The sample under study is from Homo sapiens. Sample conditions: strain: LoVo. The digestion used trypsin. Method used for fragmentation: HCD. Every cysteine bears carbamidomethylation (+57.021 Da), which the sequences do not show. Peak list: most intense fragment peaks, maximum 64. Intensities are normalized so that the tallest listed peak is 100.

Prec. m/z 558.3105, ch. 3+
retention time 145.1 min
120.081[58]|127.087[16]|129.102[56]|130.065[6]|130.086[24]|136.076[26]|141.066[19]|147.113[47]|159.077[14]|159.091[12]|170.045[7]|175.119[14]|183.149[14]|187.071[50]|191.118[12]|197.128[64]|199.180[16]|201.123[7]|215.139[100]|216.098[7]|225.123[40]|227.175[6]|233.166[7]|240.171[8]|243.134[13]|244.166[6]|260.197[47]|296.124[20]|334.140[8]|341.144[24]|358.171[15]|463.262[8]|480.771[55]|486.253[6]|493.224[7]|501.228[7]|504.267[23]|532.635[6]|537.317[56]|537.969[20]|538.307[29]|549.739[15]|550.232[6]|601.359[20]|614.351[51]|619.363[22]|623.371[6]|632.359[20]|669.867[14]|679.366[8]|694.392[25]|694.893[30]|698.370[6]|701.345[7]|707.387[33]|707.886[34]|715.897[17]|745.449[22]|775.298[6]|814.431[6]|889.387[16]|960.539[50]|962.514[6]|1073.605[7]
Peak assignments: {"147.113": "y1 +K", "260.197": "y2 +L", "504.267": "y4 +DE", "632.359": "y5 +K", "745.449": "y6 +L", "960.539": "y8 +SQ", "480.771": "y8++", "1073.605": "y9 +I", "537.317": "y9++", "601.359": "y10++ +K", "694.392": "y12++ +GE", "463.262": "y12+++", "129.102": "y1-H2O", "130.086": "y1-NH3", "486.253": "y4-H2O", "614.351": "y5-H2O", "698.370": "b12-H2O++", "694.893": "y12++ M+1"}
Suggested sequence: [Carbamyl]-ELGEKISQLKDELK (secure)
Modifications: carbamylation on the N-terminus
Molecular formula: C72H125N19O26
Theoretical neutral mass: 1671.9043 Da
Intensity explained: 39%
Bond coverage: 9 of 13
Protein match: RNA-binding protein 27 (RBM27, Q9P2N5)
Protein positions: 868-881
Neutral mass: 1671.910 Da